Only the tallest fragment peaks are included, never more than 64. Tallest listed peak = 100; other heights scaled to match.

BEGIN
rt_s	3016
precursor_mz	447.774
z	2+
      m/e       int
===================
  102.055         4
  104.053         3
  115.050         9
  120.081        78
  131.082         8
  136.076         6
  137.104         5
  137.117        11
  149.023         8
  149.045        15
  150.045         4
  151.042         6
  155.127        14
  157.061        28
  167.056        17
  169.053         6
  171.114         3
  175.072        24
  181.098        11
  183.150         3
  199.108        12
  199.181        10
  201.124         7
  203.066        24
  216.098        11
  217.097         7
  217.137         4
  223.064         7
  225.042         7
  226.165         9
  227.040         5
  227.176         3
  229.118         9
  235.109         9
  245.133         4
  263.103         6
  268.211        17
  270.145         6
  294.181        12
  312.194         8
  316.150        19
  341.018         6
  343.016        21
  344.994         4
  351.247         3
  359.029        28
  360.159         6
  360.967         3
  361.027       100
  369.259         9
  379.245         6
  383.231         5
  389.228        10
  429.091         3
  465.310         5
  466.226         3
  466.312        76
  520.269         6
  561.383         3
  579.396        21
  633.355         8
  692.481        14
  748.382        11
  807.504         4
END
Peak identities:
mz,ion
155.127,y1 +K[Label:13C(6)15N(2)]
268.211,y2 +I
369.259,y3 +T
466.312,y4 +P
579.396,y5 +I
692.481,y6 +L
807.504,y7 +D
203.066,b2 +SD
316.150,b3 +L
137.117,y1-H2O
351.247,y3-H2O
561.383,y5-H2O
175.072,a2
294.181,IPT-H2O internal
312.194,IPT internal
Interpretation: SDLIPTIK[Label:13C(6)15N(2)] (prob. 99%)
Molecular formula: C34[13C]6H71N7[15N]2O13
Share of listed intensity explained: 32%
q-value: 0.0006
Protein: DNA replication complex GINS protein PSF1 (GINS1, Q14691)
Position in protein: 56-63
Observed mass: 893.533 Da

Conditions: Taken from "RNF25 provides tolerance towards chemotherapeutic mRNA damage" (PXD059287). This one is from Homo sapiens. Conditions of this sample: strain: HAP1; material: cells; dose: 5 µM; time: 4 hours; extract: diGly (ubiquitin remnant) peptide enrichment. The peptides result from digestion with trypsin. The instrument was Q Exactive Plus, and the fragmentation method was HCD.